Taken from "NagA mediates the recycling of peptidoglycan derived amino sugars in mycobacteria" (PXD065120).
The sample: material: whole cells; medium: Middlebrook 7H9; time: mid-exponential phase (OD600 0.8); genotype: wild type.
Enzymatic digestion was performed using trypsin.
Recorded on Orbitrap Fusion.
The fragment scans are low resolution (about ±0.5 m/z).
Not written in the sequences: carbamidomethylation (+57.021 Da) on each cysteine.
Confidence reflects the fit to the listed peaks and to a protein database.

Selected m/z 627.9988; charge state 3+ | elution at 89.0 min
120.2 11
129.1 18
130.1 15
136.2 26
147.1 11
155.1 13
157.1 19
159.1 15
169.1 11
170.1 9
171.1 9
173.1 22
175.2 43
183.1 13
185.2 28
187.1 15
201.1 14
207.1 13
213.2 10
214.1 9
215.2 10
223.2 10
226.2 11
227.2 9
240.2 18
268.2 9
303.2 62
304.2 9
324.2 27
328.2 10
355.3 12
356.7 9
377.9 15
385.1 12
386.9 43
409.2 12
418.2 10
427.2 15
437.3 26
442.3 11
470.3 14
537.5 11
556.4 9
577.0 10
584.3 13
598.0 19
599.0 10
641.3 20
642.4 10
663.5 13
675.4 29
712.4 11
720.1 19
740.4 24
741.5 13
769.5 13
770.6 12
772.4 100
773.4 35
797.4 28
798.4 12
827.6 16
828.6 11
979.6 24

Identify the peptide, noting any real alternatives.
1) DAHIFGVGLSLPGTVDQR	99%

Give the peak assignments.
120.2 is immonium F, 157.1 is y1-H2O+, 169.1 is b2-H2O+, 175.2 is y1+, 187.1 is b2+, 303.2 is y2+, 324.2 is b3+, 386.9 is y7++, 409.2 is a4+, 418.2 is y3+, 437.3 is b4+, 584.3 is b5+, 641.3 is b6+, 642.4 is b6+ iso1, 675.4 is y6+, 712.4 is a7+, 740.4 is b7+, 741.5 is b7+ iso1, 772.4 is y7+, 773.4 is y7+ iso1, 797.4 is b8+, 798.4 is b8+ iso1, 979.6 is b10-H2O+

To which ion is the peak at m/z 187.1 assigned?
That's b2+ at m/z 187.1, in other words the first 2 residues (DA), charge 1+.

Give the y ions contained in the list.
y1, y2, y3, y6 and y7.

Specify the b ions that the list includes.
b2, b3, b4, b5, b6, b7 and b8.

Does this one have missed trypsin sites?
The peptide contains none.